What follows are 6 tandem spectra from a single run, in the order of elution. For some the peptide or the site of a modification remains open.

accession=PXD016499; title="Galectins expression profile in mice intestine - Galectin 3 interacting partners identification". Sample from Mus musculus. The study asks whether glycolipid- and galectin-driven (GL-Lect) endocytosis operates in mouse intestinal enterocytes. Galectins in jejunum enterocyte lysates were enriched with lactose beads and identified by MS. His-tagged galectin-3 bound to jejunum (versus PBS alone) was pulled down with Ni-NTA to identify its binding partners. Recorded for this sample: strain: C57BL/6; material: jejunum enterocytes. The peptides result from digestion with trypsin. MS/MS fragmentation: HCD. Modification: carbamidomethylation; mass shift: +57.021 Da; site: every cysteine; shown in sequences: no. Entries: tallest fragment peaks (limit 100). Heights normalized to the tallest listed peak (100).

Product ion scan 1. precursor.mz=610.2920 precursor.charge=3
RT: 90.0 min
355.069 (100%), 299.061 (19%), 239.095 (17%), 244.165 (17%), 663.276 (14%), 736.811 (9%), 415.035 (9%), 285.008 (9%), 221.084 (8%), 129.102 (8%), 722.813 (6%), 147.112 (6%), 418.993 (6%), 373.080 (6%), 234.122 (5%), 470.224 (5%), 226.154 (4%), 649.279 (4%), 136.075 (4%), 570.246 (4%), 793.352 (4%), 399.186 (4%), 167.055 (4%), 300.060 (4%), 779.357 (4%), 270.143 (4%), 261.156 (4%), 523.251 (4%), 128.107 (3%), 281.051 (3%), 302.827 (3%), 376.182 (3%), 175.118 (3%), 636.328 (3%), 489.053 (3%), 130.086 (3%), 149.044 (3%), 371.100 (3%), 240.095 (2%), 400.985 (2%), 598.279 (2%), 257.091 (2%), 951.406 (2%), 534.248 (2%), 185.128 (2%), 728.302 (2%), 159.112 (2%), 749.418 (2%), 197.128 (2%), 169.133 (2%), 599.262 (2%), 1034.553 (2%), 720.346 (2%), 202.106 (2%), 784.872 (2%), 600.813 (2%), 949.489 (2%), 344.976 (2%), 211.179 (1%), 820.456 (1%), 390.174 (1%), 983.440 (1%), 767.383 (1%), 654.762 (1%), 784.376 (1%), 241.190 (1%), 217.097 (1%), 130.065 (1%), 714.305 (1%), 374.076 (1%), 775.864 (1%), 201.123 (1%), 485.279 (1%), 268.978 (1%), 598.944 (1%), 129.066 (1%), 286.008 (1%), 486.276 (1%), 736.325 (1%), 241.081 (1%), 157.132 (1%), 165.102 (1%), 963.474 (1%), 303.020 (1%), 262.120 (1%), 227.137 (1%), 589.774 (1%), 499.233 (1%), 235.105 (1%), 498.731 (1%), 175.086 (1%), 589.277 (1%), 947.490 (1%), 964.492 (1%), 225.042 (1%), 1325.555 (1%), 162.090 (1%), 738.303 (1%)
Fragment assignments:
- y1, 147.112
- y2, 244.165
- y11++, 598.279
- y13++, 720.346
- y14++, 784.376
- y14+++, 523.251
- b2, 262.120
- b3, 390.174
- b12, 1325.555
- y1-H2O, 129.102
- y1-NH3, 130.086
- y2-H2O, 226.154
- y2-NH3, 227.137
- y11-H2O++, 589.277
- y11-NH3++, 589.774
- y14-NH3++, 775.864
- a2, 234.122
- y14++ 13C, 784.872
Peptide: NFQMIPGVVDGEFLPK + a calcium ion in place of two protons (+37.947 Da) (site open) (confidence 0.40) / none of these (confidence 0.60)

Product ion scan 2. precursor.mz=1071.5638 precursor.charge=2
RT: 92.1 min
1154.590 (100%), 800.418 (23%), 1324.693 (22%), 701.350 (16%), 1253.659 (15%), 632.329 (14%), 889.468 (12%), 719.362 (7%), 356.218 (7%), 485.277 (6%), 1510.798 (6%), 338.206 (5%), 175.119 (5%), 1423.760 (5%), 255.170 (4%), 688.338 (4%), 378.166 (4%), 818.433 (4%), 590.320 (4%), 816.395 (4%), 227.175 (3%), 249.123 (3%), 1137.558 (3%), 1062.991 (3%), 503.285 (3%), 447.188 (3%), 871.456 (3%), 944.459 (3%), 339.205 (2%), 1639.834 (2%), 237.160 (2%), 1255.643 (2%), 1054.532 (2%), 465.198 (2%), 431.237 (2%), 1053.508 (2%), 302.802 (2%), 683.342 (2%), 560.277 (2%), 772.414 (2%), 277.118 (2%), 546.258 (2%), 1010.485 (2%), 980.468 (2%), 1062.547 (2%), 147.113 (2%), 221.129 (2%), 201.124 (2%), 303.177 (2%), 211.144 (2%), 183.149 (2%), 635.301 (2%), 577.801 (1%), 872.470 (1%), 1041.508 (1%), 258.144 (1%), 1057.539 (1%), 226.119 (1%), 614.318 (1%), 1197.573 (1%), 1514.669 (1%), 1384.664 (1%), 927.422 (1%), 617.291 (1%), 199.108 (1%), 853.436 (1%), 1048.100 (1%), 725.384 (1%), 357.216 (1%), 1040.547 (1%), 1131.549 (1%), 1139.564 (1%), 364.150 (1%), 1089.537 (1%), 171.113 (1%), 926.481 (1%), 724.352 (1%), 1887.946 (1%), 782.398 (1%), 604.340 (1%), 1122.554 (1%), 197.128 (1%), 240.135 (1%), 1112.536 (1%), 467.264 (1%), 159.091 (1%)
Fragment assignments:
- y1, 175.119
- y2, 303.177
- y3, 431.237
- y4, 560.277
- y6, 688.338
- y7, 816.395
- y8, 944.459
- y9, 1057.539
- y10, 1154.590
- y10++, 577.801
- y11, 1253.659
- y12, 1324.693
- y13, 1423.760
- y14, 1510.798
- y15, 1639.834
- y17, 1887.946
- b2, 255.170
- b3, 356.218
- b4, 503.285
- b5, 632.329
- b6, 719.362
- b7, 818.433
- b8, 889.468
- y8-NH3, 927.422
- y10-NH3, 1137.558
- b2-H2O, 237.160
- b3-H2O, 338.206
- b4-H2O, 485.277
- b5-H2O, 614.318
- b6-H2O, 701.350
- b7-H2O, 800.418
- b8-H2O, 871.456
- a2, 227.175
- p-H2O++, 1062.547
- VA internal, 171.113
- PL-CO internal, 183.149
- VP internal, 197.128
- VT internal, 201.124
- PL internal, 211.144
- TF-CO internal, 221.129
- SVA-H2O internal, 240.135
- TF internal, 249.123
- SVA internal, 258.144
- FE internal, 277.118
- PLQ internal, 339.205
- FES internal, 364.150
- TFE internal, 378.166
- TFES internal, 465.198
- PLQQ internal, 467.264
Peptide: (+42.01)-LVTFESVAVPLQQGAEQQR (confidence 0.85) / none of these (confidence 0.15)

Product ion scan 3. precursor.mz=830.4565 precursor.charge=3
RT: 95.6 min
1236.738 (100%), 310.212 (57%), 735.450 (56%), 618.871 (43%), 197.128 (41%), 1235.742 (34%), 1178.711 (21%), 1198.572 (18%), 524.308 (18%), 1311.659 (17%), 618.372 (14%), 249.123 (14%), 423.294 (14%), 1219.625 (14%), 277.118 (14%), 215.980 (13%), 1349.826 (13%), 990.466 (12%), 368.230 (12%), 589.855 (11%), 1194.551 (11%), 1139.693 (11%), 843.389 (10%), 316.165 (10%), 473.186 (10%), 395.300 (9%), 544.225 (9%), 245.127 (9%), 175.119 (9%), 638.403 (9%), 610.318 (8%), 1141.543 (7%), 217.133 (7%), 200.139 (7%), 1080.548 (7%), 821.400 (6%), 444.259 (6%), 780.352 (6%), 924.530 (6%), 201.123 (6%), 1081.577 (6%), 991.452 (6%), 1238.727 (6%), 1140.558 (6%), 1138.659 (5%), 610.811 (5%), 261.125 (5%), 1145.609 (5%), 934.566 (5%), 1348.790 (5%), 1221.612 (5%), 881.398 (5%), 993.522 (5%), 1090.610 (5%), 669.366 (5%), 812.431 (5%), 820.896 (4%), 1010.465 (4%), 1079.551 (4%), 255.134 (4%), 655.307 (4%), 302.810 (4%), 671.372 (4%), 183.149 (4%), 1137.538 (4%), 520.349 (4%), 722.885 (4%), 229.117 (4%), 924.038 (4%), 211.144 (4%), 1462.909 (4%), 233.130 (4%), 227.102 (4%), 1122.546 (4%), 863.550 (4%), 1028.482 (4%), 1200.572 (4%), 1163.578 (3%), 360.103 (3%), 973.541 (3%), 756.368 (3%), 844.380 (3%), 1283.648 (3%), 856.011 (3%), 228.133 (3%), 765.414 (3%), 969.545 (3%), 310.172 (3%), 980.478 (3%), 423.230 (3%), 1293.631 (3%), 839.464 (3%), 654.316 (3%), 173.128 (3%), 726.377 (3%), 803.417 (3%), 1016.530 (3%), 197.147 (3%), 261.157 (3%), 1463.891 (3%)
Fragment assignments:
- y1, 175.119
- y6, 638.403
- y7, 735.450
- y7++, 368.230
- y8, 863.550
- y11, 1178.711
- y11++, 589.855
- y17++, 924.038
- b3, 360.103
- b4, 473.186
- b5, 544.225
- b7, 780.352
- b8, 881.398
- b10, 1141.543
- b11, 1198.572
- b12, 1311.659
- b9-H2O, 1010.465
- PFA internal, 316.165
- PFAK internal, 444.259
Peptide: DT(+27.99)DIAVHTFLGIPFAKPPVGPLR (confidence 0.65) / (+27.99)-DTDIAVHTFLGIPFAKPPVGPLR (confidence 0.10) / none of these (confidence 0.25)
Localization is not certain.

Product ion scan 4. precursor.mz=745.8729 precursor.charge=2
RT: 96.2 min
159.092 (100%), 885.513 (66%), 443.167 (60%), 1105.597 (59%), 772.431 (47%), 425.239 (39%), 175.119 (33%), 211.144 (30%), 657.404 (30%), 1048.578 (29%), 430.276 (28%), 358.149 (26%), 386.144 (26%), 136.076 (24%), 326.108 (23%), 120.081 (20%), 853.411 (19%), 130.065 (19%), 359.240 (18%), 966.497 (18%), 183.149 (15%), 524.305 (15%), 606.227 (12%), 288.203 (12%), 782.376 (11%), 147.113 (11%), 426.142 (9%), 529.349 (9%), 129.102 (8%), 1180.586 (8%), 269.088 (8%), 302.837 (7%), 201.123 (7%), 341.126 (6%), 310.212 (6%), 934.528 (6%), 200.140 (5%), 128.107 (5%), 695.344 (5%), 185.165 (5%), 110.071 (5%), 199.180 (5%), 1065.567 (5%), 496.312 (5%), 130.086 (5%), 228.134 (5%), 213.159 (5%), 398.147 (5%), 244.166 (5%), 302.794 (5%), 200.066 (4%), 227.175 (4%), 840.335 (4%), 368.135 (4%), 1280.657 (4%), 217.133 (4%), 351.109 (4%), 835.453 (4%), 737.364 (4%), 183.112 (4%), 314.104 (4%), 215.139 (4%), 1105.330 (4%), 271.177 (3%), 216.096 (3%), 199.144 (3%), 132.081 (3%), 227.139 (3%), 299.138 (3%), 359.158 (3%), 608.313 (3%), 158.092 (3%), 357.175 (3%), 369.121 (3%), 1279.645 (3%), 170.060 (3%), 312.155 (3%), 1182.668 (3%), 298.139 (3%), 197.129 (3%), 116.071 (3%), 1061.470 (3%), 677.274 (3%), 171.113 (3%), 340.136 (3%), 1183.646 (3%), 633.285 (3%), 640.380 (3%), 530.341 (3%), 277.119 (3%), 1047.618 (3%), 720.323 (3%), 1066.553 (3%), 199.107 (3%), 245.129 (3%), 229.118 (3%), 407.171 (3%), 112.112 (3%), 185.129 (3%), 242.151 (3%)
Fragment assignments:
- y1, 175.119
- y2, 288.203
- y3, 359.240
- y4, 430.276
- y5, 529.349
- y6, 657.404
- y7, 772.431
- y8, 885.513
- y9, 1048.578
- y10, 1105.597
- b2, 200.066
- b3, 386.144
- b4, 443.167
- b5, 606.227
- b9, 1061.470
- y1-NH3, 158.092
- y2-NH3, 271.177
- y6-NH3, 640.380
- b3-H2O, 368.135
- b3-NH3, 369.121
- b4-NH3, 426.142
- a3, 358.149
- p-NH3++, 737.364
- VA internal, 171.113
- AL internal, 185.129
- QV-CO internal, 200.140
- LD-CO internal, 201.123
- QV internal, 228.134
- LD internal, 229.118
- VAA internal, 242.151
- LDQ internal, 357.175
- WGY internal, 407.171
- imm. Y, 136.076
- imm. W, 159.092
Peptide: (+27.99)-GNWGYLDQVAALR (confidence 0.85) / none of these (confidence 0.15)

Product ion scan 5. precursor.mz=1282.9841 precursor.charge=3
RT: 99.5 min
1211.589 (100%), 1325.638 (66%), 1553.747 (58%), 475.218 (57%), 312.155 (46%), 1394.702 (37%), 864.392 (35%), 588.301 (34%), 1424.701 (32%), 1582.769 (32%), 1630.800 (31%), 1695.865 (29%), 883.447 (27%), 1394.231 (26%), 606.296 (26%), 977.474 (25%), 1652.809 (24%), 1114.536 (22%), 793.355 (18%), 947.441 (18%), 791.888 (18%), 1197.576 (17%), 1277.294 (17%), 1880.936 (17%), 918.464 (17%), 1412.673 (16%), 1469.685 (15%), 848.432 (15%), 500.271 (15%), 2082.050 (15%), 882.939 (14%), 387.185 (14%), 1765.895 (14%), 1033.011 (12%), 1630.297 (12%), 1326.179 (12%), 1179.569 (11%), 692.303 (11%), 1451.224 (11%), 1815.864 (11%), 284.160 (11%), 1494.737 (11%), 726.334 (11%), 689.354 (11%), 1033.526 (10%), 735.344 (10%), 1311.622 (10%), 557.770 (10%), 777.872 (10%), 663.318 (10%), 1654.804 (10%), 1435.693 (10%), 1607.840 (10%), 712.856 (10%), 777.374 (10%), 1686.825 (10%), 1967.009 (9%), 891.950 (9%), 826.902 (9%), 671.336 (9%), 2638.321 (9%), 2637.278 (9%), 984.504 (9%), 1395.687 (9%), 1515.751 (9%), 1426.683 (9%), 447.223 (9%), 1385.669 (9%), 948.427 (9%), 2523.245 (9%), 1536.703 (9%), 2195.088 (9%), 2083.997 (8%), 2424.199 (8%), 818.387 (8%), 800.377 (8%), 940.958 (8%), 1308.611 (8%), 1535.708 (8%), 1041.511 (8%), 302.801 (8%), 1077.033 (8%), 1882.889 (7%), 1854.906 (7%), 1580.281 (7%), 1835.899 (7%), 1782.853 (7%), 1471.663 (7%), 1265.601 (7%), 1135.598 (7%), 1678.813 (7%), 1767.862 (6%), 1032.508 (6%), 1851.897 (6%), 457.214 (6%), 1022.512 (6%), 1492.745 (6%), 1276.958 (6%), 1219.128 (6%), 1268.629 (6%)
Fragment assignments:
- y6, 692.303
- y7, 793.355
- y8, 864.392
- y9, 977.474
- y10, 1114.536
- y10++, 557.770
- y11, 1211.589
- y11++, 606.296
- y12, 1325.638
- y12++, 663.318
- y13, 1424.701
- y13++, 712.856
- y14, 1553.747
- y14++, 777.374
- y15, 1652.809
- y15++, 826.902
- y16, 1765.895
- y16++, 883.447
- y17, 1880.936
- y17++, 940.958
- y19++, 1033.011
- y26++, 1394.231
- y30++, 1630.297
- b3, 312.155
- b4, 475.218
- b5, 588.301
- b6, 689.354
- b7, 818.387
- b8, 947.441
- b10, 1197.576
- b11, 1311.622
- b12, 1412.673
- b13, 1469.685
- b13++, 735.344
- b14, 1582.769
- b14++, 791.888
- b15, 1695.865
- b15++, 848.432
- b16++, 891.950
- b18, 1967.009
- b19, 2082.050
- b19++, 1041.511
- b20, 2195.088
- y12-NH3, 1308.611
- y14-H2O, 1535.708
- y14-NH3, 1536.703
- b4-H2O, 457.214
- b6-H2O, 671.336
- b7-H2O, 800.377
- b10-H2O, 1179.569
- b13-H2O++, 726.334
- b15-NH3, 1678.813
- b16-H2O++, 882.939
- b17-H2O, 1835.899
- b17-H2O++, 918.464
- b19-H2O++, 1032.508
- a3, 284.160
- a4, 447.223
- p-H2O+++, 1276.958
- p-NH3+++, 1277.294
- SALD internal, 387.185
- y14++ 13C, 777.872
- y30++ 13C, 1630.800
Peptide: (+26.02)-EGVYITEEIHNTGLLSALDLVEVNPHLATSEEEAK (confidence 0.85) / none of these (confidence 0.15)

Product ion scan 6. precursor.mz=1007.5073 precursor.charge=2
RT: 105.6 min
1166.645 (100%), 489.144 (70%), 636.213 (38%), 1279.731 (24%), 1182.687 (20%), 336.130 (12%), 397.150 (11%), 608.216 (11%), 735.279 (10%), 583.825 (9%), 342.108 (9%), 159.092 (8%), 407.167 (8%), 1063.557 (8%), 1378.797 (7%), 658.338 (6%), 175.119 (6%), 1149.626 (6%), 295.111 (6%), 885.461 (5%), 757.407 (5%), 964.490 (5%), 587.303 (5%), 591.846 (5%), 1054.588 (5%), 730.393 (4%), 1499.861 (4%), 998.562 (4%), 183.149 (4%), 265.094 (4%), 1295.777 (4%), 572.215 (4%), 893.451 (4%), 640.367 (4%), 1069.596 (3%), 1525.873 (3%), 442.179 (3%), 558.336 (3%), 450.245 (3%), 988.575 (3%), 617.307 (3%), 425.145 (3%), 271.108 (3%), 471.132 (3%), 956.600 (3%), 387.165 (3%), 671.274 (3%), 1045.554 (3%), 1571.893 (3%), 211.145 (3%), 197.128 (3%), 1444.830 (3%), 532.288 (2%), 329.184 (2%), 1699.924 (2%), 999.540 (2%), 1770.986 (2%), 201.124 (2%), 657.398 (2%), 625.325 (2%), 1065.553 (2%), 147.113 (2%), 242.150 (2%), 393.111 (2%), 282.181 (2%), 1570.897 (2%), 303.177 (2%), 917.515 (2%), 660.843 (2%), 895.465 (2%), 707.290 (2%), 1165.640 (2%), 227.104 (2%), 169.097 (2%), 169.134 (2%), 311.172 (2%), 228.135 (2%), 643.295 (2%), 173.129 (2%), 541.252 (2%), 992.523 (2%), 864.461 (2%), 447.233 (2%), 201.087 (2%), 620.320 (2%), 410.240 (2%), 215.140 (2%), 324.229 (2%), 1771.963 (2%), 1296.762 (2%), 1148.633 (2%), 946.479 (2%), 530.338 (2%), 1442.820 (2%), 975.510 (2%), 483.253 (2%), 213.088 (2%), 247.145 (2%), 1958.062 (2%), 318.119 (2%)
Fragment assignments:
- y1, 175.119
- y2, 303.177
- y3, 450.245
- y4, 587.303
- y5, 658.338
- y6, 757.407
- y7, 885.461
- y8, 998.562
- y9, 1069.596
- y10, 1166.645
- y10++, 583.825
- y11, 1279.731
- y11++, 640.367
- y12, 1378.797
- y13, 1525.873
- b3, 342.108
- b4, 489.144
- b5, 636.213
- b6, 735.279
- y10-NH3, 1149.626
- b4-CH4SO, 425.145
- b4-H2O, 471.132
- b5-CH4SO, 572.215
- a5, 608.216
- p-CH4SO++, 975.510
- PA internal, 169.097
- IP-CO internal, 183.149
- IP internal, 211.145
- QV internal, 228.135
- LQ internal, 242.150
- FV internal, 247.145
- IPA internal, 282.181
- FM(+15.99) internal, 295.111
- PALQ internal, 410.240
- FM(+15.99)F internal, 442.179
- FM(+15.99)FV internal, 541.252
Peptide: GDFM(+15.99)FVIPALQVAHFQR with a sodium ion in place of a proton (+21.982 Da) (unlocalised) (confidence 0.90)